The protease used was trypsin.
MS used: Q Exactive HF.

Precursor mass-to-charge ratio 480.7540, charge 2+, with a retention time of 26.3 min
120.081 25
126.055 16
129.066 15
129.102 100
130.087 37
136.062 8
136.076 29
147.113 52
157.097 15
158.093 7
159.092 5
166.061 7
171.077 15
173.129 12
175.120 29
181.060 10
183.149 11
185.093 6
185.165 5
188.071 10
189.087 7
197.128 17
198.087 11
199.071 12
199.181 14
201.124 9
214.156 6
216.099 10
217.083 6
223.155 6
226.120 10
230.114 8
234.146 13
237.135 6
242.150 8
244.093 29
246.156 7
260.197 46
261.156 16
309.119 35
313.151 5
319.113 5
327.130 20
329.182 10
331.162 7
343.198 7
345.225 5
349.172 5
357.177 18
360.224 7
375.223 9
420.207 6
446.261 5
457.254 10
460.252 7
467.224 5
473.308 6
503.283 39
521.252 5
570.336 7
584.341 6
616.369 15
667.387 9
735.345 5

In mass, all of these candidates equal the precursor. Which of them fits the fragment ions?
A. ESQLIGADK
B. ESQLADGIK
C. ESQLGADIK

Chosen: C (ESQLGADIK). For the b and y ions, the match counts are 4 for A, 5 for B and 7 for C.

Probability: 99%
Identified fragments: 129.10 [y1-18], 147.11 [y1], 260.20 [y2], 503.28 [y5], 130.09 [y1-17], 244.09 [GAD internal], 327.13 [b3-18], 357.18 [LGAD internal], 616.37 [y6], 199.07 [b2-18], 329.18 [SQL internal], 375.22 [y3], 242.15 [LGA internal], 189.09 [a2], 217.08 [b2], 446.26 [y4]